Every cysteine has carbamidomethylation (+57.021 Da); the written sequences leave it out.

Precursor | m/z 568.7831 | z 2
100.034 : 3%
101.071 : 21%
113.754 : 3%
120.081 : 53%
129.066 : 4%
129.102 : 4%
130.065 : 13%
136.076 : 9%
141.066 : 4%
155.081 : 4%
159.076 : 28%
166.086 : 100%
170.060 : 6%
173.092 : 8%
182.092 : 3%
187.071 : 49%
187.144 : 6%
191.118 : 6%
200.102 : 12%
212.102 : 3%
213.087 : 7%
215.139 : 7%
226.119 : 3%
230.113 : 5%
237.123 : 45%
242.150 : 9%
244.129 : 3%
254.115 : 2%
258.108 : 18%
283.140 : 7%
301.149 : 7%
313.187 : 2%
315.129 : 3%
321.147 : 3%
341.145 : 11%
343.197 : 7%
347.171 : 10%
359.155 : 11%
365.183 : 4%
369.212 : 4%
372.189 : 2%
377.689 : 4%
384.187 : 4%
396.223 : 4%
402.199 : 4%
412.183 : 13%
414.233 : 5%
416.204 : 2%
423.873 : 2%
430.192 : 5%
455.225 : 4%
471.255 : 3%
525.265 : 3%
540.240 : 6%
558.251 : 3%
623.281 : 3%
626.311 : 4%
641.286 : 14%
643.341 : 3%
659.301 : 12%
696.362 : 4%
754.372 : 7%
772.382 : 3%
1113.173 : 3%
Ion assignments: {"imm Q": 101.071, "imm F": 120.081, "internal-AT-H2O": 155.081, "a2": 159.076, "y1": 166.086, "internal-AT": 173.092, "b2": 187.071, "internal-TL-CO": 187.144, "internal-AQ": 200.102, "internal-TL": 215.139, "internal-AAT-H2O": 226.119, "a3": 230.113, "y2": 237.123, "internal-LQ": 242.150, "internal-AAT": 244.129, "b3": 258.108, "internal-TAQ-H2O": 283.140, "internal-TAQ": 301.149, "internal-LQA": 313.187, "b4-H2O": 341.145, "internal-QTL": 343.197, "y3-H2O": 347.171, "b4": 359.155, "y3": 365.183, "internal-ATAQ": 372.189, "a5": 402.199, "b5-H2O": 412.183, "internal-AQTL": 414.233, "b5": 430.192, "internal-QTLQ": 471.255, "b6-H2O": 540.240, "b6": 558.251, "b7-H2O": 641.286, "b7": 659.301, "b8-H2O": 754.372, "b8": 772.382}
Peptide call: DAATAQTLQAF (0.99)
Mods: none | Formula: C49H77N13O18 | Monoisotopic mass: 1135.5510 Da | Precursor mass error: +0.6 ppm | Explained intensity: 82% | Cleavages seen: 9 of 10 | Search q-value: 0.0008 | From protein: Phosphate-binding protein PstS 1 (pstS1, P9WGU1) | Residues the ladder does not order: D1-A2

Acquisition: The study's record names Homo sapiens and Mycobacterium tuberculosis H37Rv. Experimental condition: material: exhaled breath condensate; extract: total protein, trypsin digest. Protease: trypsin. Which instrument? Q Exactive HF-X.